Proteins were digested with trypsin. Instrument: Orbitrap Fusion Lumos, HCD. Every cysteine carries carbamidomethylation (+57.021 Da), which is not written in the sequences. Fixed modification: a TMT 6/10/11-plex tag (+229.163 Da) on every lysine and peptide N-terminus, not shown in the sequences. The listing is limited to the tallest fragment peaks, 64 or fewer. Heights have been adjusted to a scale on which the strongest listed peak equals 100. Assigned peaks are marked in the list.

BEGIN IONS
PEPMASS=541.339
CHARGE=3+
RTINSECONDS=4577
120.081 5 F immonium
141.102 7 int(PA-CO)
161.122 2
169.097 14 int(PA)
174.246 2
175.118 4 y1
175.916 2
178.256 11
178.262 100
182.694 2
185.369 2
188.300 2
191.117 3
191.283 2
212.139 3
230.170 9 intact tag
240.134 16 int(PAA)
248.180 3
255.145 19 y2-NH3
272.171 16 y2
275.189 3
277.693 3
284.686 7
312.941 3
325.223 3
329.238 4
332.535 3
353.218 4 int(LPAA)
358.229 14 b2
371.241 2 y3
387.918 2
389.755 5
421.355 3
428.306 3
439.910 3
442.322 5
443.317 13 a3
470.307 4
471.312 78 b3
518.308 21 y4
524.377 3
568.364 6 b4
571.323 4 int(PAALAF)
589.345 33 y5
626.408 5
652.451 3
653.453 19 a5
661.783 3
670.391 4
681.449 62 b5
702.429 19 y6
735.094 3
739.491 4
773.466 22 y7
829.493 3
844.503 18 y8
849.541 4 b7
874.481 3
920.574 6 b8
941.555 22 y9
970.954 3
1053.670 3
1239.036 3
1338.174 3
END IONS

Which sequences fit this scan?
AGLPLPAALAFVPR, probability 99%